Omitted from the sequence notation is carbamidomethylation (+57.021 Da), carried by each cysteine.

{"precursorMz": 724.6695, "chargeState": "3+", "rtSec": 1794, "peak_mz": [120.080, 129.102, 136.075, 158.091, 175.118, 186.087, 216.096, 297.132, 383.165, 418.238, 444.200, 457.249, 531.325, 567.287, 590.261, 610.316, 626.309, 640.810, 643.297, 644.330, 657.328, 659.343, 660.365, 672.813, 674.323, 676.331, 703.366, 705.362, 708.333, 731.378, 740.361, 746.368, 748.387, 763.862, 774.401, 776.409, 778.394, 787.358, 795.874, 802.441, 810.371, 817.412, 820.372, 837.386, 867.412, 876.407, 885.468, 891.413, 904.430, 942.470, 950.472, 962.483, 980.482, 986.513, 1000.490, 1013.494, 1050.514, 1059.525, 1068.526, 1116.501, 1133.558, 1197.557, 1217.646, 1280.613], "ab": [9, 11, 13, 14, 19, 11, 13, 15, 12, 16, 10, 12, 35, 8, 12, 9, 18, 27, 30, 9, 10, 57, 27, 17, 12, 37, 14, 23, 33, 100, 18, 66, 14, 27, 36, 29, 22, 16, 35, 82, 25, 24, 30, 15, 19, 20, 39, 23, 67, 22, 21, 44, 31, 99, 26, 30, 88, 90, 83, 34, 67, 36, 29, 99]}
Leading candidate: NATNVEQAFM[Oxidation]TM[Oxidation]AAEIKDR
Assignment confidence: firm
Other candidates: -
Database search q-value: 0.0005; Protein: Uncharacterized protein (PPAR00522_LOCUS4648, A0A7S0UPC8); Residues: 154-172; Measured neutral mass: 2170.987 Da; Residues whose order the peaks leave open: N1-A2, T3-Q7, T11-M12, K17-D18
Explained peaks: imm. F at 120.080; a2 at 158.091; y1 at 175.118; b2 at 186.087; b4-18 at 383.165; y3 at 418.238; y4 at 531.325; y5 at 660.365; y11^2 at 672.813; y12-64^2 at 676.331; y12^2 at 708.333; y7 at 802.441; b8-18 at 810.371; y9 at 1050.514; y10-64 at 1133.558; y10 at 1197.557

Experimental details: Origin (species): Polytomella sp. SAG 198.80. Conditions of this sample: strain: SAG 198.80; material: cells; medium: HAP medium with acetate (1 gC/L); time: exponential growth phase. The digesting enzyme was trypsin. Measured on Q Exactive HF.